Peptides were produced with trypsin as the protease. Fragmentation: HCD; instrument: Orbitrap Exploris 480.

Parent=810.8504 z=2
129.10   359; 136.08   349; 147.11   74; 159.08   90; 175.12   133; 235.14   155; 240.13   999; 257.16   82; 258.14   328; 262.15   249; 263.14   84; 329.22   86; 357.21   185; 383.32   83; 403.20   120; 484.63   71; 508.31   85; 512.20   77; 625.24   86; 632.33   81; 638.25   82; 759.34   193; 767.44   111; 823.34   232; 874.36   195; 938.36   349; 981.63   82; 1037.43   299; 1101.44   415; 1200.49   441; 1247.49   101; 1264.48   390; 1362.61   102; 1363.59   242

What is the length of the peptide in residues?
Length: 14 residues.

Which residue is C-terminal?
Arginine (R).

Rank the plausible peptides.
#1 GTVVYYDGQM(+15.99)NDSR: 0.99

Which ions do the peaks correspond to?
136.08 is immonium Y, 159.08 is b2, 175.12 is y1, 240.13 is b3-18, 258.14 is b3, 262.15 is y2, 329.22 is a4, 357.21 is b4, 638.25 is y5, 759.34 is y7-64, 823.34 is y7, 874.36 is y8-64, 938.36 is y8, 1037.43 is y9-64, 1101.44 is y9, 1200.49 is y10-64, 1264.48 is y10

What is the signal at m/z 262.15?
m/z 262.15 is assigned as y2, that is, the last 2 residues (SR), charge 1+.

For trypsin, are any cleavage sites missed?
It has none.